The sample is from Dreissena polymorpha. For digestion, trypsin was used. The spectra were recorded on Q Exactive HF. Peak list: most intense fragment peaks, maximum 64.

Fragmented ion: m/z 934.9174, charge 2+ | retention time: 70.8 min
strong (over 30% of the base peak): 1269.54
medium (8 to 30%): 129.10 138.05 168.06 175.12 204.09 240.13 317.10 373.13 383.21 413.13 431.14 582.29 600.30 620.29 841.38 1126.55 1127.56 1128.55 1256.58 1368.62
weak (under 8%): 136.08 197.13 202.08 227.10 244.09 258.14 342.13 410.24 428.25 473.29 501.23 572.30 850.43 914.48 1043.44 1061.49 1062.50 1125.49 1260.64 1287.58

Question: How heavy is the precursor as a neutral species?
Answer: Computed: 1867.820 Da. Method: (m/z − 1.00728) × 2.

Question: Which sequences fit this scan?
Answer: GN[+0.9840]AEKVPESDMWWYR
Assignment confidence: fairly confident
Lower-ranked matches: none

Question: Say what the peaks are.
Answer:
m/z 1269.54: y9+
m/z 600.30: b6+
m/z 240.13: internal EK-H2O
m/z 1368.62: y10+
m/z 175.12: y1+
m/z 582.29: b6-H2O+
m/z 841.38: y5+
m/z 373.13: b4+
m/z 501.23: b5+
m/z 1043.44: y7+
m/z 428.25: internal AEKV
m/z 136.08: immonium Y
m/z 258.14: internal EK
m/z 244.09: b3+
m/z 572.30: a6+
m/z 197.13: internal VP
m/z 227.10: internal PE

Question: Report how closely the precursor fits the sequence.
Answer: Theory gives m/z 934.9172; the error is then +0.2 ppm.

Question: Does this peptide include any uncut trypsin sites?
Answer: 1, namely after K5.

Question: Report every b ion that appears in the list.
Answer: b3, b4, b5 and b6.

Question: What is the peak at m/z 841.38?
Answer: Peak m/z 841.38 -> y5+: the last 5 residues (MWWYR), charge 1+.